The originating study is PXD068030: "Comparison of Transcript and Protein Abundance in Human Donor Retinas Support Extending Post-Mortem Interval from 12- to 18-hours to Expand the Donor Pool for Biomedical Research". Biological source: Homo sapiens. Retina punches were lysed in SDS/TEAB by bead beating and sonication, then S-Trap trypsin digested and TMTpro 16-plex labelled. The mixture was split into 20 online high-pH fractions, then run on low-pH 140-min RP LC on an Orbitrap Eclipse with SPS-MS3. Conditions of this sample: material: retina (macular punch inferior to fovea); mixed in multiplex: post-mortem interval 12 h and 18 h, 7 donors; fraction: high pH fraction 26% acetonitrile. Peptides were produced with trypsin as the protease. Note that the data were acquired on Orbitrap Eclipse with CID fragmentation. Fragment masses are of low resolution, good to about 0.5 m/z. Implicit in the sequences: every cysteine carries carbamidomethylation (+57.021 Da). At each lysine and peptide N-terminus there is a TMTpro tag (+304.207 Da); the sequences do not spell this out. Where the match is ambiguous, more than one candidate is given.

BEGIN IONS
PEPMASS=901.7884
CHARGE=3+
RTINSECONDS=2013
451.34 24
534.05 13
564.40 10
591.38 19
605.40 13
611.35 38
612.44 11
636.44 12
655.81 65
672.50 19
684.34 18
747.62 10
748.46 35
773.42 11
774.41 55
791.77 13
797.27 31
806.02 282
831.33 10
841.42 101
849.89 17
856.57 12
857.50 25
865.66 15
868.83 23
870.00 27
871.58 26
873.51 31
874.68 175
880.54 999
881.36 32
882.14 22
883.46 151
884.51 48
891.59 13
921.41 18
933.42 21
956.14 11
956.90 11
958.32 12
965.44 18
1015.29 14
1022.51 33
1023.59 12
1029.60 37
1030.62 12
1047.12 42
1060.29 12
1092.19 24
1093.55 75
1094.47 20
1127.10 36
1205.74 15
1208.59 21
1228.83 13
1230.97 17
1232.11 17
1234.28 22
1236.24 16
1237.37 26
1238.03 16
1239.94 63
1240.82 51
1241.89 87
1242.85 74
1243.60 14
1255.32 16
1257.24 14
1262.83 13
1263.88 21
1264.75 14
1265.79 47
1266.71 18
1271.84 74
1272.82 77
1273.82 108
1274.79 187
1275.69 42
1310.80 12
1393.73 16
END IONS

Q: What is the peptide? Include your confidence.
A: SENKNEGQDATM[Oxidation]YCK
Probability: 99%

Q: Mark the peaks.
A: 451.34 (y1) | 611.35 (y2) | 774.41 (y3) | 1022.51 (y5) | 1093.55 (y6) | 1208.59 (y7) | 1092.19 (y13(2+)) | 748.46 (b8(2+)) | 806.02 (b9(2+)) | 841.42 (b10(2+)) | 1047.12 (b13(2+)) | 1127.10 (b14(2+)) | 612.44 (y2 M+1) | 1023.59 (y5 M+1) | 1094.47 (y6 M+1)